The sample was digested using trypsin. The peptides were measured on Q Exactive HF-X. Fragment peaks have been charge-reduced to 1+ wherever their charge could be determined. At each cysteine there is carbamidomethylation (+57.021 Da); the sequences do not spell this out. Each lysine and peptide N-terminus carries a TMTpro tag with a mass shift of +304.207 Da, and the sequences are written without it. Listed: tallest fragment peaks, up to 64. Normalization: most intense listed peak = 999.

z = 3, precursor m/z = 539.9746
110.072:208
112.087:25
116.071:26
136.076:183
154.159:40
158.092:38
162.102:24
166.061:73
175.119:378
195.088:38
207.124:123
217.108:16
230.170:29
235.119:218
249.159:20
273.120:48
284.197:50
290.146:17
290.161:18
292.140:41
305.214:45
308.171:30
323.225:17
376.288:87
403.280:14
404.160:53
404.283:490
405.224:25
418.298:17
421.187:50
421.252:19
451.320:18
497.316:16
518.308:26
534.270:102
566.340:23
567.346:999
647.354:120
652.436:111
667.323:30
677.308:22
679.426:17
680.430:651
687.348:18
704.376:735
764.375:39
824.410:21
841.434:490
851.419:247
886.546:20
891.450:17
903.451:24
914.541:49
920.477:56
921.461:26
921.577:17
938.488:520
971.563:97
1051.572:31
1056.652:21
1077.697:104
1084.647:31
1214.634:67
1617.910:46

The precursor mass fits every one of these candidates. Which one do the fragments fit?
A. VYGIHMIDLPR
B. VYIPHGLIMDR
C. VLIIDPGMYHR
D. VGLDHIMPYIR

Candidate B.

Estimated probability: 0.99
Explained peaks: 110.072 = H immonium, 112.087 = R-NH3 immonium, 136.076 = Y immonium, 158.092 = y1-NH3, 175.119 = y1, 195.088 = internal HG, 207.124 = internal PH-CO, 235.119 = internal PH, 273.120 = y2-NH3, 284.197 = internal GLI, 290.146 = y2, 292.140 = internal PHG, 305.214 = intact tag, 308.171 = internal HGL, 376.288 = a1, 404.160 = y3-NH3, 404.283 = b1, 405.224 = internal IPHG, 421.187 = y3, 421.252 = internal HGLI, 518.308 = internal PHGLI, 534.270 = y4, 567.346 = b2, 647.354 = y5, 652.436 = a3, 680.430 = b3, 687.348 = y6-NH3, 704.376 = y6, 824.410 = y7-NH3, 841.434 = y7, 886.546 = a5, 914.541 = b5, 920.477 = y8-H2O, 921.461 = y8-NH3, 938.488 = y8, 971.563 = b6, 1051.572 = y9, 1056.652 = a7, 1084.647 = b7, 1214.634 = y10, 1617.910 = prec